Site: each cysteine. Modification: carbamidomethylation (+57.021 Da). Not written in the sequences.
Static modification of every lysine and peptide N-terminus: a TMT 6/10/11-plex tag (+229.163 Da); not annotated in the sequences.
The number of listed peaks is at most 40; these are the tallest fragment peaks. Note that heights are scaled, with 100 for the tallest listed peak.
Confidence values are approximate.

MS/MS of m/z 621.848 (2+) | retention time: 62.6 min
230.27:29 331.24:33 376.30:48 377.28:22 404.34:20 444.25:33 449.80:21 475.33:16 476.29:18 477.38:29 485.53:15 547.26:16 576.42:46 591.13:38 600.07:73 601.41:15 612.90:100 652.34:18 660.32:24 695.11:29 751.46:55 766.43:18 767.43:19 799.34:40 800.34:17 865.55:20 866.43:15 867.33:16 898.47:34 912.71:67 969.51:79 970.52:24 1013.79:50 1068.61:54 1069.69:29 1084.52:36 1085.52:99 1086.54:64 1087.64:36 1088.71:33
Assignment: TLFCFAVR
Match probability: 99%
Mods: only the fixed ones | Calculated monoisotopic mass: 1241.6794 Da | Explained intensity: 44% | Bonds covered: 7 of 7 | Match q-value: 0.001 | Observed mass: 1241.681 Da | Order not fixed by the main ion series: none
Interpreted peaks:
230.27 29 ?
331.24 33 b1
376.30 48 ?
377.28 22 ?
404.34 20 ?
444.25 33 b2
449.80 21 ?
475.33 16 y4-NH3
476.29 18 ?
477.38 29 ?
485.53 15 ?
547.26 16 ?
576.42 46 ?
591.13 38 b3
600.07 73 ?
601.41 15 ?
612.90 100 prec-H2O++
652.34 18 y5
660.32 24 ?
695.11 29 ?
751.46 55 b4
766.43 18 ?
767.43 19 ?
799.34 40 y6
800.34 17 y6 iso1
865.55 20 ?
866.43 15 ?
867.33 16 ?
898.47 34 b5
912.71 67 y7
969.51 79 b6
970.52 24 b6 iso1
1013.79 50 ?
1068.61 54 b7
1069.69 29 b7 iso1
1084.52 36 ?
1085.52 99 ?
1086.54 64 ?
1087.64 36 ?
1088.71 33 ?

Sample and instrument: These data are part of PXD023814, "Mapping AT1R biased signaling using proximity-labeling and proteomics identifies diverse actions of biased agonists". The specimen is from Homo sapiens. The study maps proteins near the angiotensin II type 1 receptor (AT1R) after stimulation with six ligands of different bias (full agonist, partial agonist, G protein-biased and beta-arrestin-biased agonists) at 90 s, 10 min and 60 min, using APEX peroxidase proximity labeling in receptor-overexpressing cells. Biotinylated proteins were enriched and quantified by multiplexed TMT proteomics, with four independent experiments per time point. Enzymatic digestion was performed using trypsin. Method used for fragmentation: CID. Expect fragment mass errors of up to 0.5 m/z.